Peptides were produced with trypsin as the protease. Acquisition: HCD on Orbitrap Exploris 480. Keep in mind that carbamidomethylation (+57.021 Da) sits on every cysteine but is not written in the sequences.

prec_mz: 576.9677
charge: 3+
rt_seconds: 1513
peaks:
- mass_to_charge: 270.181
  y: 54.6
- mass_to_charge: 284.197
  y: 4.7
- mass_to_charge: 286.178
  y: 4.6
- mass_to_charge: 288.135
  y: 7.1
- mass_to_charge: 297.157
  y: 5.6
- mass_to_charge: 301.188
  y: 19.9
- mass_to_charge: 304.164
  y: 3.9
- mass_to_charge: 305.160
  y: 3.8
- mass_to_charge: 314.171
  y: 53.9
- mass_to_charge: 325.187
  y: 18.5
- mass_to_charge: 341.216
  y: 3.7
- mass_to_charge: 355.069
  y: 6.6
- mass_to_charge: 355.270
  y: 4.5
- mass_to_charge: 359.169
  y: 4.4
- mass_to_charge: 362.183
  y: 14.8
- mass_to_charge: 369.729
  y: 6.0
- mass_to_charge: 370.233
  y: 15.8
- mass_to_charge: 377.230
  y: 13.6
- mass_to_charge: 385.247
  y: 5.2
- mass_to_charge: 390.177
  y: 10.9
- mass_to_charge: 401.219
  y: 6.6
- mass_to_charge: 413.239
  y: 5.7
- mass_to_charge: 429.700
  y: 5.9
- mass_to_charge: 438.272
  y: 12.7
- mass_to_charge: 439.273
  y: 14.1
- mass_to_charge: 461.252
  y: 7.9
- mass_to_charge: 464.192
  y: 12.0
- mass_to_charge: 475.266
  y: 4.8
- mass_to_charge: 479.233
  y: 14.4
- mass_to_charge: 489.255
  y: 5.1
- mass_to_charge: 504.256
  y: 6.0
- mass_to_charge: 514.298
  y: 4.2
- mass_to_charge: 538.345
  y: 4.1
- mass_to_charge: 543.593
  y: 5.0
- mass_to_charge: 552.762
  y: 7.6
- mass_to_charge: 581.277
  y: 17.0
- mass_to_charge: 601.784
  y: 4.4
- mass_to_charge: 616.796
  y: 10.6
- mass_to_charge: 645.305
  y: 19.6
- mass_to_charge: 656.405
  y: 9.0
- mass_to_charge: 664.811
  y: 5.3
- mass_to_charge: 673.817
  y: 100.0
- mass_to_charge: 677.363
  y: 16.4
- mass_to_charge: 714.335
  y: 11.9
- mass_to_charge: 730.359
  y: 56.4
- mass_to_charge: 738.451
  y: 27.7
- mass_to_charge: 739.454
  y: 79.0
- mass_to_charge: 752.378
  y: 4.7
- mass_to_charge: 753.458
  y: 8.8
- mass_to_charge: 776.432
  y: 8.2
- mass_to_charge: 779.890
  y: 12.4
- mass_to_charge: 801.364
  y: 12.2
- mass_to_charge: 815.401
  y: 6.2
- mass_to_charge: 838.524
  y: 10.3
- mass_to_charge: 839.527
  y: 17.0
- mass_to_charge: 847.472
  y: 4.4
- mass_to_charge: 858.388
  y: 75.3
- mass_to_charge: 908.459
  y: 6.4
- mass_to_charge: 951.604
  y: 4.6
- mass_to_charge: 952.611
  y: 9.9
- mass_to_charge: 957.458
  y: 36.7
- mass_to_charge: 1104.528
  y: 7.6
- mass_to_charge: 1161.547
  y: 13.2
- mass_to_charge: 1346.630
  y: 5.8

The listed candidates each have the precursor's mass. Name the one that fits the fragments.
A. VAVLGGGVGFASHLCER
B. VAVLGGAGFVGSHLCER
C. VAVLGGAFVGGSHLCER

Best fit: B

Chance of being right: 99%
Identified fragments: y13 2+ 673.82, y7 858.39, y14 2+ 730.36, b3 270.18, y8 957.46, y12 2+ 645.31, y10 2+ 581.28, y8 2+ 479.23, y10 1161.55, y15 2+ 779.89, y6 801.36, y3 464.19, y5 714.34, y11 2+ 616.80, y9 2+ 552.76, y9 1104.53, y7 2+ 429.70, y13 1346.63, y13-H2O 2+ 664.81, internal AVL 284.20, y2 304.16, internal AVLG 341.22
Likely co-fragmented peptide: AEIVPVQIPGK (2+, m/z 575.84): y3 301.19, b3 314.17, b4 413.24, y7 738.45